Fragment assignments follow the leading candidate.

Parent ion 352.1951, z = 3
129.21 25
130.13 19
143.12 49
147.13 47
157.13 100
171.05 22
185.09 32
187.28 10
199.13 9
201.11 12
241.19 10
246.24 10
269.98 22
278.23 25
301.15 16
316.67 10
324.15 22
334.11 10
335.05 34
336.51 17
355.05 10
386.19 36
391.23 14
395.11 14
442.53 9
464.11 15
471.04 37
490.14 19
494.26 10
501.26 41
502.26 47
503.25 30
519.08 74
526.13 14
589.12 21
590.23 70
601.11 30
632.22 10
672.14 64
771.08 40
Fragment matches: 147.13 [y1]; 278.23 [y2]; 464.11 [y4]; 601.11 [y5]; 301.15 [y5²⁺]; 201.11 [y5³⁺]; 672.14 [y6]; 336.51 [y6²⁺]; 771.08 [y7]; 386.19 [y7²⁺]; 442.53 [y8²⁺]; 471.04 [y9²⁺]; 171.05 [b2]; 143.12 [a2]
Rank 1: IGLVAHDAMK (high, 99%)
Modifications: none | Calculated monoisotopic mass: 1053.5641 Da | Precursor error: -0.6 ppm | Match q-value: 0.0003 | Measured neutral mass: 1053.563 Da | Stretches of unproven order: D7-A8

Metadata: The proteins had been digested by trypsin. For these measurements the instrument was Orbitrap Fusion Lumos and fragmentation was done by HCD. The fragment scans are low resolution (about ±0.5 m/z).